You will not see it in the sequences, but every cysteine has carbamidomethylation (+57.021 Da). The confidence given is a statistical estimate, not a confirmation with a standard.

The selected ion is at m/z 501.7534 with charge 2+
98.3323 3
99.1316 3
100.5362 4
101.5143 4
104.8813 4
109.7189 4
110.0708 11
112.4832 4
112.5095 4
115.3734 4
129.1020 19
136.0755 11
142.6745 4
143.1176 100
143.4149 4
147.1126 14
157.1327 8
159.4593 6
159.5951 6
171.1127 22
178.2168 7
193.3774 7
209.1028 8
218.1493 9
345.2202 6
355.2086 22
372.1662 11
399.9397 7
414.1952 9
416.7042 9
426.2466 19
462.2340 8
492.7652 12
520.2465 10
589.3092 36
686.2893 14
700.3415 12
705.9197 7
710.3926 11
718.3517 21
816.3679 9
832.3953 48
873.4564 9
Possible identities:
- GLNEYAHAK | 0.99
PTMs: none
Chemical formula: C44H67N13O14
Monoisotopic mass: 1001.4930 Da
Precursor error: -0.8 ppm
Bond coverage: 7 of 8
Observed mass: 1001.492 Da
Residues the ladder does not order: G1-L2
Fragment assignments: immonium H (110.0708), y1-18 (129.1020), immonium Y (136.0755), a2 (143.1176), y1 (147.1126), b2 (171.1127), int. AH (209.1028), y2 (218.1493), y3 (355.2086), int. YAH (372.1662), b4 (414.1952), y7^2 (416.7042), y4 (426.2466), y5 (589.3092), y6-18 (700.3415), y6 (718.3517), y7 (832.3953)

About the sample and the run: Biological source: Flavobacterium johnsoniae UW101. Sample conditions: strain: UW101; extract: SDS-PAGE gel bands, trypsin digest. Cleaved with trypsin. Measured on Orbitrap Fusion Lumos.